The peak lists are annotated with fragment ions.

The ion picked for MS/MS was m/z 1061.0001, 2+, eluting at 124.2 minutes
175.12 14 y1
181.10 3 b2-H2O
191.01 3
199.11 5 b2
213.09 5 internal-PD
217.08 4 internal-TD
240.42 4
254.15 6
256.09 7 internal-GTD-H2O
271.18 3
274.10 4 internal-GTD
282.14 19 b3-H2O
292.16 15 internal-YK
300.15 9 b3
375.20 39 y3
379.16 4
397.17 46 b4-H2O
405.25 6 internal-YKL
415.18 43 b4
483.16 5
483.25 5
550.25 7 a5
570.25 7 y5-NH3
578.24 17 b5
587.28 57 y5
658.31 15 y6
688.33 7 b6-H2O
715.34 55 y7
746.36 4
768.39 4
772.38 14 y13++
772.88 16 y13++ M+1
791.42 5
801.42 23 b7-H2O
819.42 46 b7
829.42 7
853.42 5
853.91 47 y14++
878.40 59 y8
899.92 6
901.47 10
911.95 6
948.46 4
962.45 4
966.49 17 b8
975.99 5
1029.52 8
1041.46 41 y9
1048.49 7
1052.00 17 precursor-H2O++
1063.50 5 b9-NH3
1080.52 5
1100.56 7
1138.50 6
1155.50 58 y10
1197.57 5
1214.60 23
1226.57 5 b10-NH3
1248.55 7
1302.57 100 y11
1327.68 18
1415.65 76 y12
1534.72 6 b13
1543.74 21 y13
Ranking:
1) (fo)-IGTDYKLFNYYGAPDAER: 0.90
Modifications: formylation on the N-terminus
Explained intensity: 84%
Bonds covered: 14 of 17
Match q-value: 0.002
Measured neutral mass: 2119.986 Da

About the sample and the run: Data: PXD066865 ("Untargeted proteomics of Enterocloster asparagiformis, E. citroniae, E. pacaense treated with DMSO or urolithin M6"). Recorded for this sample: material: cell lysate; treatment: vehicle (DMSO); time: 4 h. Digestion enzyme: trypsin. Instrument: Orbitrap Fusion.